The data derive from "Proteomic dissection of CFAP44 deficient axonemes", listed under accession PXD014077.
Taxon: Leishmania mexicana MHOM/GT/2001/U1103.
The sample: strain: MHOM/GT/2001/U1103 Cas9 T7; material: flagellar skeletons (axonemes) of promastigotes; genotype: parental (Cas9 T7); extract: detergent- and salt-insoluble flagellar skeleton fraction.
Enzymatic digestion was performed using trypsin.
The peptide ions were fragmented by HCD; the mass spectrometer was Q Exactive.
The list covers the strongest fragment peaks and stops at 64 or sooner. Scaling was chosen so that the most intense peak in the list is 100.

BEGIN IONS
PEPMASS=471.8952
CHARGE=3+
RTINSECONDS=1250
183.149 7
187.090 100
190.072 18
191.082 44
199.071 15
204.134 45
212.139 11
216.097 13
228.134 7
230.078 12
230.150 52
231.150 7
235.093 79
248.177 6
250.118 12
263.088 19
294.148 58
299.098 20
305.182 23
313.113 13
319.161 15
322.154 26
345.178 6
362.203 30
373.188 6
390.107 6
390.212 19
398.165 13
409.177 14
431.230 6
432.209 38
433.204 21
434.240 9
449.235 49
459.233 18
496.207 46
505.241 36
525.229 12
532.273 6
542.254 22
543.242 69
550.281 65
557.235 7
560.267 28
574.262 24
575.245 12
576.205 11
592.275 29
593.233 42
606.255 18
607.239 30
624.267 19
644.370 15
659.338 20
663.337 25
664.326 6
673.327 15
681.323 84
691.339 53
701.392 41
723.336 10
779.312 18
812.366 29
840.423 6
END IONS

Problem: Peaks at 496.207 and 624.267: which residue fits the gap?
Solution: Taking the difference yields 128.060, in agreement with glutamine (Q), residue mass 128.059.

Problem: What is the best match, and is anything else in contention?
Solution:
- KFNDSVVQSDM[+15.9949]K	0.99

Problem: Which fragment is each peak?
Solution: 294.148 [y2+], 409.177 [y3+], 496.207 [y4+], 624.267 [y5+], 723.336 [y6+], 390.212 [b3+], 505.241 [b4+], 592.275 [b5+], 691.339 [b6+], 230.150 [y2-CH4SO+], 345.178 [y3-CH4SO+], 432.209 [y4-CH4SO+], 560.267 [y5-CH4SO+], 606.255 [y5-H2O+], 607.239 [y5-NH3+], 659.338 [y6-CH4SO+], 373.188 [b3-NH3+], 574.262 [b5-H2O+], 575.245 [b5-NH3+], 673.327 [b6-H2O+], 248.177 [a2+]
Apparently also in the isolation window: MMMTSGTGK (2+), giving 204.134 [y2+], 263.088 [b2+], 305.182 [y3+], 362.203 [y4+], 449.235 [y5+], 550.281 [y6+], 681.323 [y7+], 812.366 [y8+]